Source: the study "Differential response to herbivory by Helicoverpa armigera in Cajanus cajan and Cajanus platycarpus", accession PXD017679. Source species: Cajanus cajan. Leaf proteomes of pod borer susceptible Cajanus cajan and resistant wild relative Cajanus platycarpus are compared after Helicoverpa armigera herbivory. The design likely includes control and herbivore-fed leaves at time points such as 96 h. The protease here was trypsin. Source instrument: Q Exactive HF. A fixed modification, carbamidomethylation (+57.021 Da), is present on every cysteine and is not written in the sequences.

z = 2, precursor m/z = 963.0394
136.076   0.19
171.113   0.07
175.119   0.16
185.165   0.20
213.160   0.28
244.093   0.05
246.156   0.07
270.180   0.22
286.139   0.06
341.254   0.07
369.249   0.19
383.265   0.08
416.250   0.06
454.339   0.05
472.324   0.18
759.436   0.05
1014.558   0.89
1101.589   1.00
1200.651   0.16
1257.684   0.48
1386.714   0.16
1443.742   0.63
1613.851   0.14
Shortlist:
* VLVGIGEGVSPSAATDLIAR	99%
Molecular formula: C84H145N23O28; Monoisotopic mass: 1924.0629 Da; Error: +0.7 ppm; Bond coverage: 13 of 19; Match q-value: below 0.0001; Source protein: Major facilitator superfamily (MFS) profile domain-containing protein (KK1_003591, A0A151SRF0); Residues the ladder does not order: V1-L2, P11-A13, A14-D16
Peak labels: 171.113 is internal GI, 175.119 is y1, 185.165 is a2, 213.160 is b2, 244.093 is internal GEG, 246.156 is y2, 270.180 is internal LVG, 286.139 is internal EGV, 341.254 is a4, 369.249 is b4, 383.265 is internal LVGI, 472.324 is y4, 759.436 is y7, 1014.558 is y10, 1101.589 is y11, 1200.651 is y12, 1257.684 is y13, 1386.714 is y14, 1443.742 is y15, 1613.851 is y17